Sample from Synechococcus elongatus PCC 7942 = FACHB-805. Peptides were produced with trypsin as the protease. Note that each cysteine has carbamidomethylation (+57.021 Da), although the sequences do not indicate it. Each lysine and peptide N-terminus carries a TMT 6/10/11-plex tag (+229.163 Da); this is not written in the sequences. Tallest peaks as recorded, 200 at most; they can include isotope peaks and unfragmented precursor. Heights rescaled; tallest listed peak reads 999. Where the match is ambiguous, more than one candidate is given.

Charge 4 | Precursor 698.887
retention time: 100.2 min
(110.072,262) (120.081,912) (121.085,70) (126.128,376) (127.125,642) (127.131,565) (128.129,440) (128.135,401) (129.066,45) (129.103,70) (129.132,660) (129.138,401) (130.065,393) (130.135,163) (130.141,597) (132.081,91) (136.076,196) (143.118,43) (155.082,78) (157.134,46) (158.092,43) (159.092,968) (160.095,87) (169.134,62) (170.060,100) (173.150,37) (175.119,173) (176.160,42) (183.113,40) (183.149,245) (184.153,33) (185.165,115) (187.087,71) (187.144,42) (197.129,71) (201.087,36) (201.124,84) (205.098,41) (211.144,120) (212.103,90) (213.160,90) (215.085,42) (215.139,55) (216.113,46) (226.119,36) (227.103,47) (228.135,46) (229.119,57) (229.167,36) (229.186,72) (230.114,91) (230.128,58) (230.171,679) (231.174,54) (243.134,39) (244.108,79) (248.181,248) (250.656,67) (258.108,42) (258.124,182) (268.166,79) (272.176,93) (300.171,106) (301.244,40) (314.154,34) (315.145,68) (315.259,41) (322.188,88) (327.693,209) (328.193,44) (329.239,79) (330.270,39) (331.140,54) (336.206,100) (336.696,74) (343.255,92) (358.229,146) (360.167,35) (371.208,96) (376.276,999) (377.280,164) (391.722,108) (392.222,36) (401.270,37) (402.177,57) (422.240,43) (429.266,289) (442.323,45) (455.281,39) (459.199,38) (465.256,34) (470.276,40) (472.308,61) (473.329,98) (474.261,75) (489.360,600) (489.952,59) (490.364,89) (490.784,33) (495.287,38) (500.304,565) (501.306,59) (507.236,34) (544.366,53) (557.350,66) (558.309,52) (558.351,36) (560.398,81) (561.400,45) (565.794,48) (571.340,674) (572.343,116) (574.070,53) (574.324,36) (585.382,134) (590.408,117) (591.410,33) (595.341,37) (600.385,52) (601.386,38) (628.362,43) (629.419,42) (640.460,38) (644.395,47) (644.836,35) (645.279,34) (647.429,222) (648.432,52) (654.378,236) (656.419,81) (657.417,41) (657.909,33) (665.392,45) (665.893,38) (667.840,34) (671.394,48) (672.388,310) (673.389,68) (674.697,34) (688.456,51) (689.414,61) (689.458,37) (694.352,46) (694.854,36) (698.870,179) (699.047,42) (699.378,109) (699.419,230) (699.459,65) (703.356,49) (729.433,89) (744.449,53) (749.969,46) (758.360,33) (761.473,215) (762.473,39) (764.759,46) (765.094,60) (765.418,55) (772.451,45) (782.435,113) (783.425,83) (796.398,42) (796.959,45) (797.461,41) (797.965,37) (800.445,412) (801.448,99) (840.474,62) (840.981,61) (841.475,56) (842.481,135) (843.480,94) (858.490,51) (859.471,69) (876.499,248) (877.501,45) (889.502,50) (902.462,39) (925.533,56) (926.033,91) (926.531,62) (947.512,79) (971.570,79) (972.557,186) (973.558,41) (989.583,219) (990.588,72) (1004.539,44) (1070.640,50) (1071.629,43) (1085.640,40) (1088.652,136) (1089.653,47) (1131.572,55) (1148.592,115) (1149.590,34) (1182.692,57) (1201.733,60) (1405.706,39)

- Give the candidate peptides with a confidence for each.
  1. QAAATQFGSGWAWLVLDNGTLK, 0.99

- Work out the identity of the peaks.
  376.276 y1, 159.092 immonium W, 120.081 immonium F, 230.171 tag ion, 571.340 b4, 129.132 reporter, 127.125 reporter, 489.360 y2, 130.141 reporter, 127.131 reporter, 500.304 b3, 128.129 reporter, 800.445 b6, 129.138 reporter, 128.135 reporter, 126.128 reporter, 672.388 b5, 429.266 b2, 876.499 y6, 654.378 b5-H2O, 647.429 y4, 989.583 y7, 761.473 y5, 972.557 y7-NH3, 258.124 internal WA, 377.280 y1 M+1, 130.135 reporter, 358.229 b1, 1088.652 y8, 842.481 y13-H2O 2+, 590.408 y3, 572.343 b4 M+1, 1148.592 b10, 185.165 internal LV-CO, 782.435 b6-H2O, 300.171 internal WL, 801.448 b6 M+1, 371.208 internal AWL, 272.176 internal WL-CO, 230.114 internal TQ, 213.160 internal LV, 212.103 internal TQ-H2O, 490.364 y2 M+1, 160.095 immonium W M+1, 201.124 internal LD-CO, 783.425 b6-NH3, 971.570 y7-H2O, 947.512 b7, 244.108 internal GW, 990.588 y7 M+1, 197.129 internal TL-H2O, 121.085 immonium F M+1, 859.471 y6-NH3, 315.145 internal GWA, 673.389 b5 M+1, 472.308 a3, 1201.733 y9, 501.306 b3 M+1, 230.128 internal WA-CO, 402.177 internal SGWA, 229.119 internal LD, 215.139 internal TL, 1131.572 b10-NH3, 231.174 tag ion M+1, 331.140 internal SGW, 744.449 y5-NH3, 648.432 y4 M+1, 858.490 y6-H2O, 1070.640 y8-H2O, 644.395 a5, 1089.653 y8 M+1, 216.113 internal GW-CO, 877.501 y6 M+1, 772.451 a6, 1004.539 b8, 1071.629 y8-NH3, 629.419 y4-H2O, 187.144 internal TL-CO, 205.098 internal FG, 973.558 y7-NH3 M+1, 470.276 internal AWLV, 762.473 y5 M+1, 1405.706 b12, 401.270 a2, 1149.590 b10 M+1, 591.410 y3 M+1